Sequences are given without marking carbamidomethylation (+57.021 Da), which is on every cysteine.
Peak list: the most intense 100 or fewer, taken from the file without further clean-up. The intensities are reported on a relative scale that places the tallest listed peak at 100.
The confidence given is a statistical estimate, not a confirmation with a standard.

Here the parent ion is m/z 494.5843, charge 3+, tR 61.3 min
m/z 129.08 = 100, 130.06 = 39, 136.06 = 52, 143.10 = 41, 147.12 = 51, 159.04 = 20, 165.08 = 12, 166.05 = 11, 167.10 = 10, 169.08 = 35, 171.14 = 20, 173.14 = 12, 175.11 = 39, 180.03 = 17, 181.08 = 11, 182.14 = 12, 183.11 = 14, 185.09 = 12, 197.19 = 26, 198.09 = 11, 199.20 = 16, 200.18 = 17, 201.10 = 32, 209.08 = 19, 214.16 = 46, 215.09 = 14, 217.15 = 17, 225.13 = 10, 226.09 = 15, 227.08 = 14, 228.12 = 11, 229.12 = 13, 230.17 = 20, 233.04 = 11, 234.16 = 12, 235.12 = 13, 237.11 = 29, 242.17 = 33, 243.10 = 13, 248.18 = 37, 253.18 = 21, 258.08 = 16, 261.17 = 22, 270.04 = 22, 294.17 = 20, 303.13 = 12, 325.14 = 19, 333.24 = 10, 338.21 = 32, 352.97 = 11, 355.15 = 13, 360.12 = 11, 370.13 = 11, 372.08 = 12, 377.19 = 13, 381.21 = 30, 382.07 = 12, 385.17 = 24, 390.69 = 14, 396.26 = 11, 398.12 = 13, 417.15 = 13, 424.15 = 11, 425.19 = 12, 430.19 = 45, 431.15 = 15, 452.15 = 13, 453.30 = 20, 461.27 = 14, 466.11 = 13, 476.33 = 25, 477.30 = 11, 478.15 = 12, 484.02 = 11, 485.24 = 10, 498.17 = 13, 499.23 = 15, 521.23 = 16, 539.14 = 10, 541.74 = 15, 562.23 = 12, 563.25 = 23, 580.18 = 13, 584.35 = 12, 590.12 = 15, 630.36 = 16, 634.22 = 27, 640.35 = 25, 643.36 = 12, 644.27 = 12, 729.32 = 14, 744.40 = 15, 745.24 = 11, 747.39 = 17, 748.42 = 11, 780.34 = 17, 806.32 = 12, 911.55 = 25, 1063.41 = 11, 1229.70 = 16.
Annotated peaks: 147.12: y1 +K; 248.18: y2 +T; 580.18: y5 +QGF; 780.34: y7 +SI; 390.69: y7++; 237.11: b2 +VH; 338.21: b3 +T; 425.19: b4 +S; 539.14: b5 +N; 129.08: y1-H2O; 230.17: y2-H2O; 377.19: y3-H2O; 209.08: a2; 452.15: y4 or b8++; 136.06: imm(Y)
Peptide: VHTSNYSIQGFTK - very high
Calculated mass: 1480.7310 Da; Precursor mass error: +0.0 ppm; Matched intensity: 23%; Cleavages seen: 8 of 12; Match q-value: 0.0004; Organism: Escherichia coli; Measured neutral mass: 1480.731 Da

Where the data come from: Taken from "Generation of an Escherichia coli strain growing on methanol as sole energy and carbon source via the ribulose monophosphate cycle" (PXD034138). Species: Escherichia coli. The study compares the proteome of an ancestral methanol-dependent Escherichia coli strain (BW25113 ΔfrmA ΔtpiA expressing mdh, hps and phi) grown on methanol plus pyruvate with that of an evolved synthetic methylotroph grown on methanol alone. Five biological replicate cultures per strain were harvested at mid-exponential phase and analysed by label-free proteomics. Recorded for this sample: material: cells. Proteins were digested with trypsin. The measurements were made on Orbitrap Fusion Lumos. Fragments were measured at unit resolution, so match them within 0.5 m/z.